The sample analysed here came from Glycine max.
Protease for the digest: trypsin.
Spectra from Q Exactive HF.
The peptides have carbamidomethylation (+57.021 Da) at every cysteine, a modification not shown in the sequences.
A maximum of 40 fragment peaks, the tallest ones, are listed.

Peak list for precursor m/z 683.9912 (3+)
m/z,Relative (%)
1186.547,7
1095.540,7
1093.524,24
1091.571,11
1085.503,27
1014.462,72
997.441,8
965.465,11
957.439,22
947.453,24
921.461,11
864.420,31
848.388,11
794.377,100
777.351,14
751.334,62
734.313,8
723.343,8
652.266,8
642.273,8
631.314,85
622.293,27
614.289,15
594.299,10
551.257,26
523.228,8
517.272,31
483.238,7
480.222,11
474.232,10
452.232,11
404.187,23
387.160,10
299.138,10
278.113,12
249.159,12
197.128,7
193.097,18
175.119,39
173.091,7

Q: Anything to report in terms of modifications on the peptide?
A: No, none.

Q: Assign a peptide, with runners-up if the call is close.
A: {"VENHAAELTAGYYNLNDR": 0.99}

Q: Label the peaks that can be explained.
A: 173.09 is internal TA, 175.12 is y1, 278.11 is internal YN, 387.16 is y3-NH3, 404.19 is y3, 474.23 is b9-H2O++, 480.22 is b4, 483.24 is b9++, 517.27 is y4, 551.26 is b5, 594.30 is a6, 614.29 is y5-NH3, 622.29 is b6, 631.31 is y5, 723.34 is a7, 734.31 is b7-NH3, 751.33 is b7, 777.35 is y6-NH3, 794.38 is y6, 864.42 is b8, 947.45 is b9-H2O, 957.44 is y7, 965.47 is b9, 997.44 is y8-NH3, 1014.46 is y8, 1085.50 is y9, 1093.52 is b11, 1186.55 is y10